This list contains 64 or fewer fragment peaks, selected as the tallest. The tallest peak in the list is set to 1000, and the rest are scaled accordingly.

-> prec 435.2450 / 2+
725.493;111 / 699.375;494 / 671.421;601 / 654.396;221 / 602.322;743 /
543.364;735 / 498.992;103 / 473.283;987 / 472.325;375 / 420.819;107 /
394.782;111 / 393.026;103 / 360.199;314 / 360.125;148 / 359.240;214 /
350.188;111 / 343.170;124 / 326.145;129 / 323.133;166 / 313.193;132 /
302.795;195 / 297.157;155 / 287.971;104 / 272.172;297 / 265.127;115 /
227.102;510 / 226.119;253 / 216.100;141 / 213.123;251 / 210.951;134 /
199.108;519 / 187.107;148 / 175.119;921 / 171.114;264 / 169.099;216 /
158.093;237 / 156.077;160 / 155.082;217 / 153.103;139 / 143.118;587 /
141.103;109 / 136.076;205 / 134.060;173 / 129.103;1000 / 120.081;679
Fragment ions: a2 at 143.118; b2-18 at 153.103; y1-17 at 158.093; b2 at 171.114; y1 at 175.119; y3-17 at 343.170; y6^2 at 350.188; y3 at 360.199; y4 at 473.283; y5 at 602.322; y6 at 699.375
Candidate: GIPEIGQR - 0.99
Elemental formula: C37H64N12O12
Theoretical neutral mass: 868.4767 Da
Cleavages seen: 5 of 7
Peptide ends: one end was not made by the enzyme
Residues whose order the peaks leave open: G1-I2, G6-Q7

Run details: Recorded for this sample: material: conidial surface peptides (trypsin shaving); medium: potato dextrose agar. Proteins were digested with trypsin. Run on Q Exactive HF.